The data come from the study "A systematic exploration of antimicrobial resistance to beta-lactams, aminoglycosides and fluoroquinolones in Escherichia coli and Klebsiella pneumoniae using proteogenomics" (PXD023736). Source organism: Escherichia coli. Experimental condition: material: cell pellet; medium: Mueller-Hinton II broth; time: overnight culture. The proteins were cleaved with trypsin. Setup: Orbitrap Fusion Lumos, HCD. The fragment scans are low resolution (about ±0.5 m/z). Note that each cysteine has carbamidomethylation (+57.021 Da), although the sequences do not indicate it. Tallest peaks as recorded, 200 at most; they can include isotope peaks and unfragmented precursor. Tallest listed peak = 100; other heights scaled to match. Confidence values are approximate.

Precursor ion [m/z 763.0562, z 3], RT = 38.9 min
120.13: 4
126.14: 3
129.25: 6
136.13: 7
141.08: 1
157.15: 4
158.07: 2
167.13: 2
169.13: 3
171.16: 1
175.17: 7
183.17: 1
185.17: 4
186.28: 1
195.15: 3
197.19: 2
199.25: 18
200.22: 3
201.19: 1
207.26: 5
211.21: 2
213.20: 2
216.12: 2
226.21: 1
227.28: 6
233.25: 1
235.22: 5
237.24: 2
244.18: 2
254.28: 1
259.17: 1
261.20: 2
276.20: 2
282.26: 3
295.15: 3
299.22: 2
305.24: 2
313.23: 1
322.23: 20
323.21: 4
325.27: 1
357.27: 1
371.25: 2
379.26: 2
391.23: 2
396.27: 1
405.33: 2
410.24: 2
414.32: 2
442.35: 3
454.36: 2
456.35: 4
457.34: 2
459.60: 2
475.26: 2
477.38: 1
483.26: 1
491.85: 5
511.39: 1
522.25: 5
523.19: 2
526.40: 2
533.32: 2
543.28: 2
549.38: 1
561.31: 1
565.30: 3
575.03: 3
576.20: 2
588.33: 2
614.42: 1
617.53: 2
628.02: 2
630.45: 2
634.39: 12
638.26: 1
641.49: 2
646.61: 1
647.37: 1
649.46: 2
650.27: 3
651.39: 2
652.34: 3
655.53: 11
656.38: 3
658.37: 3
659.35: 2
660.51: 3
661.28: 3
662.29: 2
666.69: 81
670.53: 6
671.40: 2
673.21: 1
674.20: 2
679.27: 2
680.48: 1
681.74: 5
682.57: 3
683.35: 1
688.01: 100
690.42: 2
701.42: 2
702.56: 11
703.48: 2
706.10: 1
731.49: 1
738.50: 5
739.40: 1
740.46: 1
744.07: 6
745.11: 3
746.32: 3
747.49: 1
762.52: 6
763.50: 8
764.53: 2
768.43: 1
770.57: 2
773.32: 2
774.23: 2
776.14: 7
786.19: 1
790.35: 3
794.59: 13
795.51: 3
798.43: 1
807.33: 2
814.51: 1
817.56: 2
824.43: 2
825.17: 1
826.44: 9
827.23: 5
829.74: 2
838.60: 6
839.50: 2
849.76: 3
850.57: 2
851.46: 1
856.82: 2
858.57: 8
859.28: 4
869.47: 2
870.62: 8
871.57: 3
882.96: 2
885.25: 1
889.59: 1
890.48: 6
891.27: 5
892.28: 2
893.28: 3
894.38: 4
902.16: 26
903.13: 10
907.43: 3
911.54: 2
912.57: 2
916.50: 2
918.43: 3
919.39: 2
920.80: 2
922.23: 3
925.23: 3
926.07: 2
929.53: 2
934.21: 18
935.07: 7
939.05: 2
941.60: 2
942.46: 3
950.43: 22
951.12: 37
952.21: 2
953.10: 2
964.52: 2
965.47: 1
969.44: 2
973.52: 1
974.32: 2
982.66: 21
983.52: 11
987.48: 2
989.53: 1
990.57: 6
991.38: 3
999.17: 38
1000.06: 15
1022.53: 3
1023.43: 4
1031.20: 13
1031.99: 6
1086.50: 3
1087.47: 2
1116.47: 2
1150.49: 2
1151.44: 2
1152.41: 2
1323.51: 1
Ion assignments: {"120.13": "immonium F", "175.17": "y1+", "199.25": "a2+", "227.28": "b2+", "322.23": "y2+", "522.25": "y4+", "523.19": "y4+ 13C", "634.39": "y5-NH3+", "655.53": "y17+++", "688.01": "y18+++", "702.56": "y12++", "738.50": "y6+", "739.40": "y6+ 13C", "826.44": "y14++", "890.48": "y15++", "934.21": "y16++", "982.66": "y17++ or y8+", "1031.20": "y18++", "1150.49": "y10+", "1151.44": "y10+ 13C"}
Likeliest peptide: LIPPSQTFPRPAPM(ox)SEAEFR
Confidence: secure
PTMs: oxidation on M14; Formula: C103H159N27O30S; Calculated mass: 2286.1467 Da; Intensity explained: 29%; Species: Escherichia coli